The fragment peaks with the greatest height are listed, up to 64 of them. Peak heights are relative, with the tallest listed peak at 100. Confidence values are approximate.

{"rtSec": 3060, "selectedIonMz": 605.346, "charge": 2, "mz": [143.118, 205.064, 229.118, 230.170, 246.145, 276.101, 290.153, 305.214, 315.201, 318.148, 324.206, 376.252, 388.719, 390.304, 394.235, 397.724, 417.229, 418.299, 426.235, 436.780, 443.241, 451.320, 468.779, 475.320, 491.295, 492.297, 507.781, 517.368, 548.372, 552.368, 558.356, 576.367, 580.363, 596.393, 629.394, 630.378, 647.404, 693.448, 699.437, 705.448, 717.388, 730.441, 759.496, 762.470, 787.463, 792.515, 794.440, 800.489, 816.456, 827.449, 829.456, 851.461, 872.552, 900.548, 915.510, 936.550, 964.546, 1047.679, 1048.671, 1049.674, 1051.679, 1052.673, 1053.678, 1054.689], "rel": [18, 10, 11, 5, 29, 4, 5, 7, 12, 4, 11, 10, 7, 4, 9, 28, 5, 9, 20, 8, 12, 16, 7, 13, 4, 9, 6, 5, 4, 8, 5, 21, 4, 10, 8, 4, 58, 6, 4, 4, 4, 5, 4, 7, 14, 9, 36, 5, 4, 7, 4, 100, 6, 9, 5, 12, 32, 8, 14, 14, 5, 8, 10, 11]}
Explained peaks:
y2 +LN: 246.145
b1 +(tmtpro)-A: 376.252
b2 +V: 475.320
b3 +T: 576.367
b4 +A: 647.404
b5 +M(ox): 794.440
b6 +G: 851.461
b7 +I: 964.546
y2-NH3: 229.118
b3-H2O: 558.356
b4-H2O: 629.394
b5-CH4SO: 730.441
b6-CH4SO: 787.463
b7-CH4SO: 900.548
a3: 548.372
a7: 936.550
int. M(ox)G: 205.064
int. AM(ox)G: 276.101
int. M(ox)GI: 318.148
tag ion: 305.214
Suggested sequence: (tmtpro)-AVTAM(ox)GILN, 99%
PTMs: a TMTpro tag on the N-terminus and oxidation on M5
Explained intensity: 52%
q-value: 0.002
Species: Mus musculus
Measured neutral mass: 1208.677 Da
Specificity: one end was not made by the enzyme

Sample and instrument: Sample origin: Mus musculus. Sample details: extract: streptavidin-enriched biotinylated proteins; fraction: fraction 8. Cleaved with trypsin. How were the ions fragmented? By HCD.